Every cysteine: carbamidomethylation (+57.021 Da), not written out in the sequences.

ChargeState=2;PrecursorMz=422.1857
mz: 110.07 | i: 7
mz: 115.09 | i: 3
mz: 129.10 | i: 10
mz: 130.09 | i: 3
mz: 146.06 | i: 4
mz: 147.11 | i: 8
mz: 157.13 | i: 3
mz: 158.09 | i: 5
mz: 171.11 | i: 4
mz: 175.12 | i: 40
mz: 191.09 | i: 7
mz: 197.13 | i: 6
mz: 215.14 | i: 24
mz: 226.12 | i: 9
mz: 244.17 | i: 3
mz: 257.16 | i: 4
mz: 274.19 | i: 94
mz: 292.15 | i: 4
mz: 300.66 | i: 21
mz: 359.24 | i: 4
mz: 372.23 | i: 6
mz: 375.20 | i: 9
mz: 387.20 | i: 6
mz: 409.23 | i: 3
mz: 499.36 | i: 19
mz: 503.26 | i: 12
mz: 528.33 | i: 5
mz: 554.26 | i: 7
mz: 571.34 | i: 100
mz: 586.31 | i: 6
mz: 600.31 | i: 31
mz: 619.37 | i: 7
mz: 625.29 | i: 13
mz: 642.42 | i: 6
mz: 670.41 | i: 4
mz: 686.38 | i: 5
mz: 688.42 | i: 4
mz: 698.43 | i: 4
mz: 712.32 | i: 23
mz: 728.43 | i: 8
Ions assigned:
mz,ion
175.12,y1
554.26,y4
625.29,y5
712.32,y6
158.09,y1-17
191.09,a2
Ranking:
1) MSATYDR - 0.95
Chemical formula: C34H54N10O13S; Precursor mass error: -2.8 ppm; Explained intensity: 18%; Cleavages seen: 4 of 6; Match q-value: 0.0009; Protein: Transmembrane protease serine (TMPRSS11BNL, A0A3Q1MRJ0)

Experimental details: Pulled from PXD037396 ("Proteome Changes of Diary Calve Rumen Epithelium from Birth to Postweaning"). The sample was taken from Bos taurus. The sample: strain: Holstein; material: rumen epithelium. Digestion enzyme: trypsin. MS2 spectra: HCD, acquired on Q Exactive HF.